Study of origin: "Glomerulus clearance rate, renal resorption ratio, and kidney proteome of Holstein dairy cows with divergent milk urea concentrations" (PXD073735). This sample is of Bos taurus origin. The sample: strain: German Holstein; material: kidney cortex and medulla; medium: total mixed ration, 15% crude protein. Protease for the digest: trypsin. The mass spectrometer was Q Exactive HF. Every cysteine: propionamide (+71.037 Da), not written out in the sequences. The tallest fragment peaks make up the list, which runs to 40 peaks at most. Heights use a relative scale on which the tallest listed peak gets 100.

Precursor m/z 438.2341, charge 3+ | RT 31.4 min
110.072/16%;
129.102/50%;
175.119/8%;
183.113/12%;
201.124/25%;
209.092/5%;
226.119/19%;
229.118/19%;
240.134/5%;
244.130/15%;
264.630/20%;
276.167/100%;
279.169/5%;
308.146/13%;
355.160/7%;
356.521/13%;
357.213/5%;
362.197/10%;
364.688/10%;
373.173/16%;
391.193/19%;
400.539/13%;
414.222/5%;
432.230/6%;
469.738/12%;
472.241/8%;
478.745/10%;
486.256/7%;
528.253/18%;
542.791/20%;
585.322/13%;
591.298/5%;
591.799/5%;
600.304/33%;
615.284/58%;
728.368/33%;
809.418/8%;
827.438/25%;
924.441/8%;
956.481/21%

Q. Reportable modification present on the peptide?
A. None.

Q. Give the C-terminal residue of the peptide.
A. Arginine, i.e. R.

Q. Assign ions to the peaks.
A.
175.119 y1+
276.167 y2+
391.193 y3+
528.253 y4+
264.630 y4++
615.284 y5+
308.146 y5++
728.368 y6+
364.688 y6++
827.438 y7+
414.222 y7++
956.481 y8+
478.745 y8++
542.791 y9++
362.197 y9+++
600.304 y10++
400.539 y10+++
229.118 b2+
357.213 b3+
486.256 b4+
585.322 b5+
469.738 y8-H2O++
591.298 y10-H2O++
201.124 a2+
432.230 parent-H2O+++
244.130 DK internal
355.160 DKE-H2O internal
373.173 DKE internal
472.241 DKEV internal
110.072 imm H
591.799 y10-H2O++ isotope

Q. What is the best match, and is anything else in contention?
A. IDKEVISHDTR
How sure: 0.99
Also possible: none found